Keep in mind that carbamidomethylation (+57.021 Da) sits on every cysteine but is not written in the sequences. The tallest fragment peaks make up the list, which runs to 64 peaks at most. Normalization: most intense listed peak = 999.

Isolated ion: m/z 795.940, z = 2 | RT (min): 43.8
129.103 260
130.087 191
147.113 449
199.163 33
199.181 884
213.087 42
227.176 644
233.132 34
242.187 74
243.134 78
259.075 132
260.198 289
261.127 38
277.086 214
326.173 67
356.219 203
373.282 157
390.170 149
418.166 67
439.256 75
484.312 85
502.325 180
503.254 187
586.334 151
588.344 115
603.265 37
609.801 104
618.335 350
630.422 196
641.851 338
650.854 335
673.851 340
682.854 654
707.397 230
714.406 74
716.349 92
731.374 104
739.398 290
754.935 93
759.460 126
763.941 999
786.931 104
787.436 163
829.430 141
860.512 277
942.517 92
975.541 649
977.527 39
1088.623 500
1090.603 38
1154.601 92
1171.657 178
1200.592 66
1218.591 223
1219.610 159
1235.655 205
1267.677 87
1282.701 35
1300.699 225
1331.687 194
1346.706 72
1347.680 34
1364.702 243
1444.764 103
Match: LLEM(+15.99)LDTEKELLK
Confidence in the match: 0.99
PTMs: oxidation on M4; Molecular formula: C70H123N15O24S; Calculated monoisotopic mass: 1589.8586 Da; Matched intensity: 87%; Taxon: Homo sapiens; Residues the ladder does not order: none
Identified fragments:
* 147.113 = y1
* 260.198 = y2
* 373.282 = y3
* 502.325 = y4
* 630.422 = y5
* 759.460 = y6
* 860.512 = y7
* 975.541 = y8
* 1088.623 = y9
* 1235.655 = y10
* 618.335 = y10 2+
* 1364.702 = y11
* 682.854 = y11 2+
* 739.398 = y12 2+
* 227.176 = b2
* 356.219 = b3
* 503.254 = b4
* 1218.591 = b10
* 609.801 = b10 2+
* 1331.687 = b11
* 1444.764 = b12
* 129.103 = y1-H2O
* 130.087 = y1-NH3
* 242.187 = y2-H2O
* 484.312 = y4-H2O
* 1171.657 = y10-CH4SO
* 586.334 = y10-CH4SO 2+
* 1300.699 = y11-CH4SO
* 1347.680 = y11-NH3
* 650.854 = y11-CH4SO 2+
* 673.851 = y11-H2O 2+
* 707.397 = y12-CH4SO 2+
* 439.256 = b4-CH4SO
* 1154.601 = b10-CH4SO
* 1200.592 = b10-H2O
* 1267.677 = b11-CH4SO
* 199.181 = a2
* 763.941 = precursor-CH4SO 2+
* 786.931 = precursor-H2O 2+
* 233.132 = internal M(+15.99)L-CO
* 243.134 = internal LE
* 259.075 = internal EM(+15.99)-H2O
* 261.127 = internal M(+15.99)L
* 277.086 = internal EM(+15.99)
* 390.170 = internal LEM(+15.99)
* 787.436 = precursor-H2O 2+ isotope

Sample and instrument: The analysed material came from Homo sapiens. Protease for the digest: trypsin. How were the ions fragmented? By HCD.